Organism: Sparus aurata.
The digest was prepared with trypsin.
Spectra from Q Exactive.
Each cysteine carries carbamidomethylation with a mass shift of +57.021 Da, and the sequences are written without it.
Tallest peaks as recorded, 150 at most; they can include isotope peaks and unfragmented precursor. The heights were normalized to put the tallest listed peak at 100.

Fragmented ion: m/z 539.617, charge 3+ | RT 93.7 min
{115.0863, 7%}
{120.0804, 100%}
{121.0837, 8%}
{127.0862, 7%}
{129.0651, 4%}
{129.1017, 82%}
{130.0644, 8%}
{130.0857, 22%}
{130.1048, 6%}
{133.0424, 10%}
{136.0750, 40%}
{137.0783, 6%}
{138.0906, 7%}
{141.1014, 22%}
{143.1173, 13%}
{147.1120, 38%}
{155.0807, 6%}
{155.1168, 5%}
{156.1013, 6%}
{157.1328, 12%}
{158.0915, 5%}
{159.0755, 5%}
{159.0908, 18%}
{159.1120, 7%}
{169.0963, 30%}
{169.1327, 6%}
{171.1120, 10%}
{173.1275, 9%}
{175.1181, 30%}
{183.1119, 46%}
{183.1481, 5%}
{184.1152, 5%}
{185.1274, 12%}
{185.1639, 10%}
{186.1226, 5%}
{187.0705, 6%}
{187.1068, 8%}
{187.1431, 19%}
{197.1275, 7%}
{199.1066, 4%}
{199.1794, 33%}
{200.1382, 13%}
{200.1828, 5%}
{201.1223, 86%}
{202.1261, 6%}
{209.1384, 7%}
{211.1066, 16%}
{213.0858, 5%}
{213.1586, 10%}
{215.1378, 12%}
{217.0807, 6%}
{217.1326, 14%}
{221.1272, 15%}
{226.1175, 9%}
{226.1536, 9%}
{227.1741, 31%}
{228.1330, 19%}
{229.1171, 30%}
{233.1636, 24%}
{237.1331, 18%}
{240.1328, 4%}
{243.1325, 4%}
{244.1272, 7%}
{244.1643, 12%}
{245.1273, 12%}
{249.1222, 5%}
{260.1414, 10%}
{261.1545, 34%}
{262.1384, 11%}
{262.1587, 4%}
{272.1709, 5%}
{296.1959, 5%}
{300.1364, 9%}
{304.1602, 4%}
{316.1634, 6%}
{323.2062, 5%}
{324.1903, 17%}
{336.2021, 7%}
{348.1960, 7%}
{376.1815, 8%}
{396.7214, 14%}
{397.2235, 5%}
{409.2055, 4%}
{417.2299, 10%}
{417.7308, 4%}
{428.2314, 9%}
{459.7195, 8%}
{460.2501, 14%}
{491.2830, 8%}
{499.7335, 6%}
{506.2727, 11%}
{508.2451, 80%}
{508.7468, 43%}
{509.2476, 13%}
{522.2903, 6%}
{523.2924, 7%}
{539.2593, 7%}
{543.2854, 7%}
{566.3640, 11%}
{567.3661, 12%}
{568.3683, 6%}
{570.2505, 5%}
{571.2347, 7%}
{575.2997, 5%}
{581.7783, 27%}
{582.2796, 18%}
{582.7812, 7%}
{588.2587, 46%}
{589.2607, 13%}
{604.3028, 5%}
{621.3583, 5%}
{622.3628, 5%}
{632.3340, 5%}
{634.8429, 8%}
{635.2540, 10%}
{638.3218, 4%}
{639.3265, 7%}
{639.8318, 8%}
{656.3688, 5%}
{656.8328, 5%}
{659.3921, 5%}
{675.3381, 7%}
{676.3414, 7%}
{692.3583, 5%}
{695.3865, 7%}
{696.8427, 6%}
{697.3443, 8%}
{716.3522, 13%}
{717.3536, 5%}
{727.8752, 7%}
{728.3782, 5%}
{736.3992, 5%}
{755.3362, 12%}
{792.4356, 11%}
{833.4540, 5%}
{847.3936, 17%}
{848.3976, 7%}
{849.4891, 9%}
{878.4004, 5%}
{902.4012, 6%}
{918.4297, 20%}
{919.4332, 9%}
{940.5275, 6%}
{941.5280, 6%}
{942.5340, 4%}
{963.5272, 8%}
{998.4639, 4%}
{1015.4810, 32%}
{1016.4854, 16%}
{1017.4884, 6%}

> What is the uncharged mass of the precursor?
1615.829 Da, found by subtracting 1.00728 from the m/z and multiplying the difference by 3.

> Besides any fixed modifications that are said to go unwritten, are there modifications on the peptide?
No modification to report.

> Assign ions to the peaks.
147.1120 [y_1 +K]; 261.1545 [y_2 +N]; 376.1815 [y_3 +D]; 588.2587 [y_5 +PD]; 716.3522 [y_6 +K]; 847.3936 [y_7 +M]; 918.4297 [y_8 +A]; 459.7195 [y_8 2+]; 1015.4810 [y_9 +P]; 508.2451 [y_9 2+]; 581.7783 [y_10 2+ +F]; 638.3218 [y_11 2+ +L]; 229.1171 [b_2 +EV]; 129.1017 [y_1-H2O]; 130.0857 [y_1-NH3]; 244.1272 [y_2-NH3]; 570.2505 [y_5-H2O]; 571.2347 [y_5-NH3]; 998.4639 [y_9-NH3]; 499.7335 [y_9-NH3 2+]; 211.1066 [b_2-H2O]; 324.1903 [b_3-H2O]; 201.1223 [a_2]; 300.1364 [internal PAM]; 316.1634 [internal FPA]; 428.2314 [internal PAMK]; 120.0804 [imm. F]; 121.0837 [imm. F M+1]; 130.1048 [y_1-H2O M+1]; 202.1261 [a_2 M+1]; 262.1587 [y_2 M+1]; 508.7468 [y_9 2+ M+1]; 509.2476 [y_9 2+ M+2]; 582.2796 [y_10 2+ M+1]; 582.7812 [y_10 2+ M+2]; 589.2607 [y_5 M+1]; 717.3536 [y_6 M+1]; 848.3976 [y_7 M+1]; 919.4332 [y_8 M+1]; 1016.4854 [y_9 M+1]; 1017.4884 [y_9 M+2]

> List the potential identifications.
EVLLFPAMKPDDNK [99%]